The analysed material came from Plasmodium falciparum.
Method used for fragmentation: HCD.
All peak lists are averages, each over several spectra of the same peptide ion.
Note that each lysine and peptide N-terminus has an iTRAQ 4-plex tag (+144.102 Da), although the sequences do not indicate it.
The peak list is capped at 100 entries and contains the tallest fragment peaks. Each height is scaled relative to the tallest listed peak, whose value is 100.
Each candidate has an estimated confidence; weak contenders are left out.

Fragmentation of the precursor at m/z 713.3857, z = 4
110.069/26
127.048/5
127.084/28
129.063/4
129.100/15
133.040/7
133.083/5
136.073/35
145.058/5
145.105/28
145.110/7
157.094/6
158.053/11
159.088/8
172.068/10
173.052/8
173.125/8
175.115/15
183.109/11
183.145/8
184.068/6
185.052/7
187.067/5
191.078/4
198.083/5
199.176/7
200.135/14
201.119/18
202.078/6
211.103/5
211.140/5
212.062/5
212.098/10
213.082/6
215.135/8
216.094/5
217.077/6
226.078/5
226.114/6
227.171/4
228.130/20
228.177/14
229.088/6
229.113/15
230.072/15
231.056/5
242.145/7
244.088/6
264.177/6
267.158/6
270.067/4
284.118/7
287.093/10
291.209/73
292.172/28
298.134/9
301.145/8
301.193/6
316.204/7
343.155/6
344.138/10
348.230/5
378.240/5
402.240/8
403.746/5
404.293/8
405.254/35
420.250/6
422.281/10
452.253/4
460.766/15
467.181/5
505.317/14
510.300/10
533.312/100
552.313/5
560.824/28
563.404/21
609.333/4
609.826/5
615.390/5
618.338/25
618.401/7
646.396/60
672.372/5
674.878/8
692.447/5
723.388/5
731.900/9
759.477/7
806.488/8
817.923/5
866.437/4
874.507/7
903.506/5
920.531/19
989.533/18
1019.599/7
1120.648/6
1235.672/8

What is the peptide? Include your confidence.
FIQLLDDLNGDNLDTVNNEKK [99%]

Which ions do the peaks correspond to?
internal GD-CO at 145.058, intact tag at 145.105, internal NG at 172.068, internal GD at 173.052, internal TV-CO at 173.125, internal TV-H2O at 183.109, internal LL-CO at 199.176, internal LN-CO at 200.135, internal TV at 201.119, internal DN-CO at 202.078, internal NE-CO at 216.094, internal DT at 217.077, internal NE-H2O at 226.078, internal LL at 227.171, internal LN at 228.130, internal NN at 229.088, internal LD at 229.113, internal DN at 230.072, internal DD at 231.056, internal IQ at 242.145, internal NE at 244.088, a1 at 264.177, internal NGD at 287.093, y1 at 291.209, b1 at 292.172, internal DLN at 343.155, internal LDD at 344.138, internal EK at 402.240, y4 2+ at 403.746, b2 at 405.254, y5-NH3 2+ at 452.253, y5 2+ at 460.766, a3 at 505.317, y6 2+ at 510.300, b3 at 533.312, y7-NH3 2+ at 552.313, y7 2+ at 560.824, y2 at 563.404, y8-H2O 2+ at 609.333, y8-NH3 2+ at 609.826, y8 2+ at 618.338, a4 at 618.401, b4 at 646.396, y9 2+ at 674.878, y3 at 692.447, y10-NH3 2+ at 723.388, y10 2+ at 731.900, b5 at 759.477, y4 at 806.488, y12 2+ at 817.923, y13-NH3 2+ at 866.437, b6 at 874.507, y5-NH3 at 903.506, y5 at 920.531, b7 at 989.533, y6 at 1019.599, y7 at 1120.648, y8 at 1235.672

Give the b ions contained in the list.
b1, b2, b3, b4, b5, b6 and b7.

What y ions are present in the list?
y1, y2, y3, y4, y5, y6, y7, y8, y9, y10 and y12.

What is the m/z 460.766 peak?
The peak at m/z 460.766 is y5 2+: the last 5 residues (NNEKK), charge 2+.